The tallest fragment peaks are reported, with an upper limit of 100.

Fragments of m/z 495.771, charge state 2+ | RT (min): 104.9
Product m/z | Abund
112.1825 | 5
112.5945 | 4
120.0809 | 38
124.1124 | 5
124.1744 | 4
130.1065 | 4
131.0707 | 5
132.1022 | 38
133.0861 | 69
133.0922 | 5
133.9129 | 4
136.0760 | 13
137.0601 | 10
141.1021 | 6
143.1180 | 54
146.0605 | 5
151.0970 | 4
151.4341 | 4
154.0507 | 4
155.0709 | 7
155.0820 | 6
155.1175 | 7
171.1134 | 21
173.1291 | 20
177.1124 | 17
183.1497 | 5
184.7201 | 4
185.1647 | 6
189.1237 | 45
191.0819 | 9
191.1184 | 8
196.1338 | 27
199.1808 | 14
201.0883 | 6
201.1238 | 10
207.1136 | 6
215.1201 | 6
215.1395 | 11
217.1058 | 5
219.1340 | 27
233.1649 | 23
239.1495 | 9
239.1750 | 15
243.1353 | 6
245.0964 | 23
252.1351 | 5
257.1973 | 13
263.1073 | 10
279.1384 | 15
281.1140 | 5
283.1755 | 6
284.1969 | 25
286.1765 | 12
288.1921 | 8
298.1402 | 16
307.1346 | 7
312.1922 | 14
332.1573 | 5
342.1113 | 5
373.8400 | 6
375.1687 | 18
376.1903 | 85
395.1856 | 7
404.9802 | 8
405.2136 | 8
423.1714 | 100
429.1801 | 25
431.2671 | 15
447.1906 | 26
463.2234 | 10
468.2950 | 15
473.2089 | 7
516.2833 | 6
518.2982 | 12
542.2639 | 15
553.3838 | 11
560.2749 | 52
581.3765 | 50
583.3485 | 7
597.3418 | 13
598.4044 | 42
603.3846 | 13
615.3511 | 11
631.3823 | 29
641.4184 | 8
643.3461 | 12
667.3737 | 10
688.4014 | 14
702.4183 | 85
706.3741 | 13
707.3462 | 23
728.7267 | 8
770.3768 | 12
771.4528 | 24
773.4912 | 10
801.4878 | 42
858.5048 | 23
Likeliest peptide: VAIFPSPM[Oxidation]L (almost certain)
PTMs: oxidation on M8; Calculated mass: 989.5256 Da; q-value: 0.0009; Measured neutral mass: 989.527 Da; Stretches of unproven order: V1-A2
Marked peaks: {"120.0809": "imm. F", "132.1022": "y1", "143.1180": "a2", "171.1134": "b2", "215.1395": "y2-CH4SO", "279.1384": "y2", "284.1969": "b3", "312.1922": "y3-CH4SO", "376.1903": "y3", "429.1801": "int(PSPM[Oxidation])", "431.2671": "b4", "463.2234": "y4", "542.2639": "y5-H2O", "560.2749": "y5", "597.3418": "b6-H2O", "615.3511": "b6", "643.3461": "y6-CH4SO", "707.3462": "y6"}

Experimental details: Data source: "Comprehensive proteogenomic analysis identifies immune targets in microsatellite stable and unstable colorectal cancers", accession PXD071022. The sample under study is from Homo sapiens. Sample details: material: primary tumor tissue (colon); clinical group: colorectal adenocarcinoma; extract: HLA class I peptides (W6/32 immunoprecipitation). There was no protease digestion in this experiment. Spectra were acquired on Orbitrap Ascend.